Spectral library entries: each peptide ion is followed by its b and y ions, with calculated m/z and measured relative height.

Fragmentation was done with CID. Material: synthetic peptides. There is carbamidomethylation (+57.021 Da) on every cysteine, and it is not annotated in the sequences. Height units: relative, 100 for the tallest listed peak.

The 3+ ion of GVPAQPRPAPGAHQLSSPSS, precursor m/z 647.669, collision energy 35
193.082, 1 = y2
254.150, 3 = b3
290.135, 25 = y3
325.187, 2 = b4
353.703, 1 = b7^2
377.167, 9 = y4
437.748, 1 = b9^2
453.246, 19 = b5
457.222, 1 = y9^2
464.199, 2 = y5
534.259, 4 = y11^2
550.298, 1 = b6
550.304, 1 = b12^2
618.304, 5 = y13^2
618.833, 5 = b13^2
696.355, 1 = y14^2
705.341, 11 = y7
706.399, 3 = b7
739.405, 20 = b15^2
744.881, 100 = y15^2
782.921, 22 = b16^2
803.452, 1 = b8
842.400, 1 = y8
844.429, 18 = y17^2
874.963, 8 = b18^2
913.437, 1 = y9
971.542, 1 = b10
1028.564, 1 = b11
1067.512, 1 = y11
1235.601, 1 = y13
1236.660, 1 = b13

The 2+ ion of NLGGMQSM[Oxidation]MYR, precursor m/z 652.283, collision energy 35
228.134, 18 = b2
285.156, 6 = b3
338.182, 13 = y2
342.177, 5 = b4
352.149, 1 = y5^2
416.178, 2 = y6^2
469.223, 14 = y3
473.218, 10 = b5
481.698, 5 = y7^2
510.209, 2 = y8^2
538.720, 26 = y9^2
595.262, 21 = y10^2
601.276, 13 = b6
616.258, 17 = y4
688.308, 4 = b7
703.290, 37 = y5
831.349, 41 = y6
835.344, 4 = b8
962.389, 16 = y7
966.384, 6 = b9
1019.411, 23 = y8
1076.432, 100 = y9
1129.448, 10 = b10
1189.516, 1 = y10

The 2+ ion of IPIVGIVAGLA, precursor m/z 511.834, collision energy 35
203.139, 8 = y2
211.144, 11 = b2
260.160, 13 = y3
324.228, 13 = b3
331.198, 12 = y4
423.297, 51 = b4
430.266, 42 = y5
480.318, 30 = b5
543.350, 8 = y6
593.402, 29 = b6
600.372, 6 = y7
692.471, 33 = b7
699.440, 5 = y8
763.508, 27 = b8
812.524, 1 = y9
820.529, 100 = b9
909.577, 7 = y10
933.613, 19 = b10

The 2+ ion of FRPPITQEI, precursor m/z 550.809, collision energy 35
261.145, 4 = y2
304.177, 48 = b2
306.187, 1 = b5^2
356.711, 1 = b6^2
389.203, 3 = y3
401.230, 1 = b3
420.740, 5 = b7^2
477.274, 7 = y8^2
485.261, 100 = b8^2
490.251, 11 = y4
498.282, 1 = b4
603.335, 1 = y5
611.366, 23 = b5
700.388, 1 = y6
712.414, 11 = b6
797.440, 73 = y7
840.473, 19 = b7
953.541, 1 = y8
969.515, 10 = b8

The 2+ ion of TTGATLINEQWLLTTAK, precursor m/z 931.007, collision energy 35
319.198, 8 = y3
331.161, 2 = b4
420.245, 27 = y4
432.209, 2 = b5
533.329, 19 = y5
545.293, 8 = b6
545.301, 8 = y9^2
602.322, 2 = y10^2
646.413, 16 = y6
658.377, 13 = b7
715.406, 4 = y12^2
765.930, 4 = y13^2
772.420, 5 = b8
801.448, 5 = y14^2
829.959, 9 = y15^2
832.493, 23 = y7
880.483, 5 = y16^2
901.463, 10 = b9
960.551, 20 = y8
1029.521, 7 = b10
1089.594, 35 = y9
1203.637, 100 = y10
1215.600, 8 = b11
1316.721, 61 = y11
1328.684, 9 = b12
1429.805, 19 = y12
1441.769, 12 = b13
1530.853, 11 = y13
1542.816, 4 = b14
1601.890, 1 = y14
1643.864, 1 = b15
1658.911, 1 = y15
1714.901, 2 = b16
1759.959, 1 = y16

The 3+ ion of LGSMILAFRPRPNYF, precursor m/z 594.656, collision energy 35
166.086, 1 = y1
171.113, 1 = b2
258.145, 3 = b3
329.150, 1 = y2
389.185, 4 = b4
397.203, 2 = y6^2
443.193, 1 = y3
475.254, 21 = y7^2
495.284, 19 = b9^2
502.269, 8 = b5
540.245, 3 = y4
548.788, 23 = y8^2
584.307, 26 = y9^2
615.353, 2 = b6
621.861, 1 = b11^2
640.849, 41 = y10^2
670.387, 1 = b12^2
686.391, 14 = b7
696.346, 1 = y5
697.391, 64 = y11^2
727.408, 7 = b13^2
762.911, 34 = y12^2
793.399, 18 = y6
806.427, 100 = y13^2
808.940, 62 = b14^2
833.459, 4 = b8
834.938, 99 = y14^2
949.500, 1 = y7
989.560, 1 = b9
1086.613, 1 = b10

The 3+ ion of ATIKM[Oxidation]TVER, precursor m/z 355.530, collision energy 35
152.584, 1 = y2^2
173.092, 24 = b2
175.119, 2 = y1
202.119, 1 = y3^2
207.639, 1 = b4^2
252.642, 1 = y4^2
281.157, 1 = b5^2
286.176, 1 = b3
304.162, 32 = y2
326.160, 4 = y5^2
331.681, 4 = b6^2
381.215, 32 = b7^2
390.208, 10 = y6^2
403.230, 3 = y3
414.271, 2 = b4
445.736, 1 = b8^2
446.750, 100 = y7^2
497.273, 12 = y8^2
504.278, 1 = y4
561.307, 1 = b5
651.313, 1 = y5
662.354, 2 = b6
761.423, 1 = b7
779.408, 1 = y6

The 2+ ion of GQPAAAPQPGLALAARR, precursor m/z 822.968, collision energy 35
283.140, 5 = b3
331.220, 1 = y2
354.177, 2 = b4
402.257, 1 = y3
414.264, 1 = y8^2
425.214, 6 = b5
462.791, 3 = y9^2
473.294, 1 = y4
496.251, 11 = b6
526.820, 1 = y10^2
575.346, 29 = y11^2
586.378, 2 = y5
593.304, 1 = b7
610.865, 16 = y12^2
646.383, 10 = y13^2
657.415, 3 = y6
681.902, 1 = y14^2
730.428, 100 = y15^2
735.912, 1 = b16^2
770.500, 2 = y7
794.458, 4 = y16^2
827.521, 1 = y8
875.437, 1 = b10
924.574, 15 = y9
988.521, 2 = b11
1052.632, 2 = y10
1059.558, 1 = b12
1149.685, 27 = y11
1172.642, 1 = b13
1220.722, 6 = y12
1243.679, 2 = b14
1291.759, 3 = y13
1314.716, 1 = b15
1362.796, 1 = y14
1459.849, 3 = y15
1470.818, 17 = b16

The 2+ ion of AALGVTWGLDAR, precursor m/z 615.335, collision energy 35
175.119, 1 = y1
246.156, 13 = y2
256.166, 4 = b3
313.187, 10 = b4
359.188, 1 = y6^2
361.183, 18 = y3
409.711, 1 = y7^2
412.255, 40 = b5
459.246, 1 = y8^2
474.267, 12 = y4
487.756, 1 = y9^2
513.303, 24 = b6
531.289, 53 = y5
544.298, 47 = y10^2
579.817, 2 = y11^2
699.382, 23 = b7
717.368, 46 = y6
756.404, 6 = b8
818.416, 100 = y7
869.488, 12 = b9
917.484, 13 = y8
974.505, 30 = y9
984.515, 12 = b10
1055.552, 3 = b11
1087.589, 2 = y10

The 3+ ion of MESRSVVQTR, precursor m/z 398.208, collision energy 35
138.587, 1 = y2^2
175.119, 3 = y1
202.616, 1 = y3^2
252.150, 4 = y4^2
252.615, 4 = b4^2
261.090, 13 = b2
276.167, 5 = y2
296.131, 1 = b5^2
345.201, 1 = y6^2
345.666, 11 = b6^2
348.122, 1 = b3
404.225, 15 = y3
423.251, 1 = y7^2
459.229, 3 = b8^2
466.767, 100 = y8^2
503.294, 19 = y4
504.223, 8 = b4
531.289, 78 = y9^2
591.255, 1 = b5
602.362, 1 = y5
690.324, 6 = b6
789.392, 1 = b7
917.451, 1 = b8

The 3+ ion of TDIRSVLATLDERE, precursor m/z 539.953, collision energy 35
217.082, 3 = b2
217.106, 3 = y3^2
243.637, 1 = b4^2
274.619, 1 = y4^2
287.153, 1 = b5^2
304.162, 5 = y2
330.166, 1 = b3
331.161, 8 = y5^2
336.687, 5 = b6^2
381.685, 15 = y6^2
393.229, 9 = b7^2
417.204, 11 = y7^2
428.748, 22 = b8^2
433.204, 29 = y3
473.746, 5 = y8^2
479.272, 25 = b9^2
486.267, 4 = b4
523.280, 3 = y9^2
535.814, 1 = b10^2
548.231, 100 = y4
566.796, 1 = y10^2
573.299, 1 = b5
593.327, 10 = b11^2
657.849, 4 = b12^2
661.315, 27 = y5
672.367, 14 = b6
701.388, 6 = y12^2
735.899, 33 = b13^2
758.902, 1 = y13^2
762.363, 18 = y6
785.452, 18 = b7
833.400, 7 = y7
856.489, 17 = b8
946.484, 1 = y8
957.536, 9 = b9
1070.620, 1 = b10
1185.647, 1 = b11

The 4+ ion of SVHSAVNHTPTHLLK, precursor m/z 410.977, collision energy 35
147.113, 4 = y1
170.785, 1 = y4^3
187.108, 12 = b2
187.144, 12 = y3^2
204.467, 1 = y5^3
206.103, 1 = b4^2
236.818, 1 = y6^3
241.622, 1 = b5^2
255.674, 4 = y4^2
260.197, 4 = y2
270.501, 1 = y7^3
278.140, 1 = b8^3
291.156, 1 = b6^2
306.197, 8 = y5^2
311.823, 1 = b9^3
316.187, 8 = y8^3
324.167, 10 = b3
348.177, 3 = b7^2
354.724, 19 = y6^2
373.281, 13 = y3
377.856, 1 = b11^3
387.224, 4 = y10^3
405.248, 1 = y7^2
411.199, 1 = b4
416.707, 2 = b8^2
423.543, 9 = b12^3
439.914, 25 = y12^3
461.237, 5 = b13^3
467.230, 4 = b9^2
473.777, 57 = y8^2
482.236, 3 = b5
485.600, 100 = y13^3
498.932, 8 = b14^3
510.340, 7 = y4
515.757, 2 = b10^2
518.623, 2 = y14^3
530.799, 8 = y9^2
566.281, 3 = b11^2
580.333, 8 = y10^2
581.304, 6 = b6
611.388, 3 = y5
615.851, 2 = y11^2
634.810, 5 = b12^2
659.367, 2 = y12^2
691.352, 2 = b13^2
695.347, 3 = b7
708.440, 16 = y6
777.431, 1 = y14^2
809.488, 2 = y7
832.406, 1 = b8
933.454, 1 = b9
946.547, 1 = y8
1030.506, 1 = b10
1060.590, 1 = y9
1159.658, 1 = y10

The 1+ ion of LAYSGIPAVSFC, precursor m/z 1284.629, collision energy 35
413.149, 1 = y3
492.245, 1 = b5
512.217, 4 = y4
583.254, 1 = y5
605.329, 4 = b6
680.307, 100 = y6
702.382, 2 = b7
773.419, 4 = b8
793.391, 2 = y7
850.413, 2 = y8
872.488, 15 = b9
937.445, 4 = y9
959.520, 9 = b10
1100.508, 7 = y10
1106.588, 18 = b11
1171.545, 1 = y11

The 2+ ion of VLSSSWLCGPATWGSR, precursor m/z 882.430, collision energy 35
262.151, 3 = y2
300.192, 4 = b3
319.172, 12 = y3
387.224, 3 = b4
416.209, 2 = y8^2
474.256, 7 = b5
496.224, 4 = y9^2
505.252, 26 = y4
606.299, 16 = y5
645.806, 7 = y11^2
660.335, 15 = b6
677.337, 5 = y6
689.322, 6 = y12^2
732.838, 26 = y13^2
773.419, 22 = b7
774.389, 31 = y7
776.354, 61 = y14^2
831.411, 90 = y8
832.896, 41 = y15^2
933.450, 15 = b8
990.471, 11 = b9
991.441, 100 = y9
1087.524, 6 = b10
1104.526, 84 = y10
1158.561, 12 = b11
1259.609, 19 = b12
1290.605, 30 = y11
1377.637, 11 = y12
1445.688, 10 = b13
1464.669, 4 = y13
1502.710, 4 = b14
1551.701, 4 = y14
1589.742, 10 = b15